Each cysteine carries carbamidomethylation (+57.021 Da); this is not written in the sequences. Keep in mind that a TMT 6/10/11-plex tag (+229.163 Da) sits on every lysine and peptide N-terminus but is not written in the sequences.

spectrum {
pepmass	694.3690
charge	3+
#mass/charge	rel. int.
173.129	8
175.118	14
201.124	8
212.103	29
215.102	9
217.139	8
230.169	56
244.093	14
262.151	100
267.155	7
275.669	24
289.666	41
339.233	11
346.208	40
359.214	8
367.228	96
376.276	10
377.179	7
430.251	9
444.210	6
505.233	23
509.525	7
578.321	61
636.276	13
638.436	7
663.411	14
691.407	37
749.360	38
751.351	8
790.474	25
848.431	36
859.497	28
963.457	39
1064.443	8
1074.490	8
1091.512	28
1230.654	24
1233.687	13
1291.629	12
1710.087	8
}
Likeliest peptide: HPNIVSLQDVLMQDSR (confidence 0.99)
Calculated monoisotopic mass: 2080.0938 Da
Error: -4.1 ppm
Bond coverage: 13 of 15
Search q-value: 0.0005
Order not shown by the fragments: P2-N3, S6-L7
Interpreted peaks: 173.129 -> int SL-28, 175.118 -> y1, 201.124 -> int SL, 212.103 -> int PN, 215.102 -> int DV, 230.169 -> intact tag, 244.093 -> int QD, 262.151 -> y2, 289.666 -> b3^2+, 339.233 -> a1, 346.208 -> b4^2+, 367.228 -> b1, 377.179 -> y3, 430.251 -> b6-18^2+, 444.210 -> int SLQD, 505.233 -> y4, 578.321 -> b3, 636.276 -> y5, 663.411 -> a4, 691.407 -> b4, 749.360 -> y6, 790.474 -> b5, 848.431 -> y7, 859.497 -> b6-18, 963.457 -> y8, 1074.490 -> y9-17, 1091.512 -> y9, 1233.687 -> b9, 1291.629 -> y11

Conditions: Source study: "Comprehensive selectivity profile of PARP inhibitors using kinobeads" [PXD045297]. Sample organism: Homo sapiens. Recorded for this sample: material: lysate mix of HEK293, K-562, HepG2 cells and placenta; method: kinobeads pull-down, TMT labelled. The proteins were cleaved with trypsin.